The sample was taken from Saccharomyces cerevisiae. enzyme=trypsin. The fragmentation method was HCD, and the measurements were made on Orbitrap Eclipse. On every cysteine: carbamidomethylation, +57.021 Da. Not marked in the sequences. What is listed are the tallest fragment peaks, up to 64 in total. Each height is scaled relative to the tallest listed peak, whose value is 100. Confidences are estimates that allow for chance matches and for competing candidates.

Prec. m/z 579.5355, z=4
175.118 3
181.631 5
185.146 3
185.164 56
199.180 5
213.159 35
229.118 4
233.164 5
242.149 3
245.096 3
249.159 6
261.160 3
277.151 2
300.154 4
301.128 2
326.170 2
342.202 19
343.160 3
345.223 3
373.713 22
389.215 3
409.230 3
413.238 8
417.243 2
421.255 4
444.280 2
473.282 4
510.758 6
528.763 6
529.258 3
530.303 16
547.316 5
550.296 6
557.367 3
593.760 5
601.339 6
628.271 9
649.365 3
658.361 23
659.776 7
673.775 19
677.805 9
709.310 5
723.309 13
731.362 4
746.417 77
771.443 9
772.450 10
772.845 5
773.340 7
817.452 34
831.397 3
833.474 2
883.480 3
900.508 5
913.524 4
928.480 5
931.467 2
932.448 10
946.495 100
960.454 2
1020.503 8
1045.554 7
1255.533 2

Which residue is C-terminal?
Arginine, i.e. R.

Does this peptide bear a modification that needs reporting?
No.

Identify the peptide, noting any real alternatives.
YHIIDHEYDCVVIGAGGAGLR
Posterior probability: 99%

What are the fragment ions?
175.118 y1
301.128 b2
345.223 y3
473.282 y5
530.303 y6
593.760 b9(2+)
601.339 y7
658.361 y8
673.775 b10(2+)
723.309 b11(2+)
771.443 y9
772.845 b12(2+)
773.340 b12(2+)+i

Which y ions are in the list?
y1, y3, y5, y6, y7, y8 and y9.